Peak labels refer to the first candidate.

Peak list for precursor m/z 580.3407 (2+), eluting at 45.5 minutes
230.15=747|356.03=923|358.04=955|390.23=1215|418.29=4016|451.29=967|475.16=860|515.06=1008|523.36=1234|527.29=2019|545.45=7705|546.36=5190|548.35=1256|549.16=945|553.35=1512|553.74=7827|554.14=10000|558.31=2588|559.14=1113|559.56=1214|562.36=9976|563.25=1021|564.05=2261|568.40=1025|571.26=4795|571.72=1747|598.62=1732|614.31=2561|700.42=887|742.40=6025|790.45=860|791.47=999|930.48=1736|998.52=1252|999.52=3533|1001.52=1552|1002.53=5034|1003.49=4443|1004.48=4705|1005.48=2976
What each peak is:
| m/z | ion |
|---|---|
| 614.31 | y6 |
| 742.40 | y8 |
| 418.29 | b1 |
| 475.16 | b2 |
| 700.42 | b5 |
| 390.23 | a1 |
| 571.26 | precursor-H2O^2+ |
Putative peptide: [+304.2071]-IGAPGPTSR
Probability correct: 0.95
Molecular formula: C44[13C]7H87N13[15N]2O15; Error: -1.1 ppm; Intensity explained: 18%; Bonds covered: 4 of 8; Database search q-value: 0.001; From protein: Peptidyl-tRNA hydrolase (pth, A0A291QA45); Position in protein: 59-67; Precursor neutral mass: 1158.667 Da

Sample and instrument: The sample under study is from Streptomyces formicae. Sample details: material: whole-cell biomass; medium: SFM agar; time: 5 days growth. Peptides were generated by digestion with trypsin. Setup: Orbitrap Eclipse, CID. Fragment masses are of low resolution, good to about 0.5 m/z.